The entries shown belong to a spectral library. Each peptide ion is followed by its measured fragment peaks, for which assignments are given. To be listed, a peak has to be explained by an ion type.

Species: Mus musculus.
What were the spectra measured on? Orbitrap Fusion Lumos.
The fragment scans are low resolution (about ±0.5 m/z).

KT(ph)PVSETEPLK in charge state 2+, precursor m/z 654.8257
129.12 94 y1-H2O
147.11 49 y1
212.16 54 b2-H3PO4
260.27 15 y2
310.13 72 b2
357.18 100 y3
358.35 21 y3 isotope
408.19 17 b4-H3PO4
486.23 16 y4
500.38 28 y9^2+
506.18 22 b4
587.24 19 y5
605.71 50 parent-H3PO4^2+
803.35 52 y7
804.34 21 y7 isotope
952.43 16 b8
999.51 73 y9
1000.52 48 y9 isotope
1082.45 35 y10-H3PO4
1083.41 21 y10-H3PO4 isotope
Probability correct: 0.99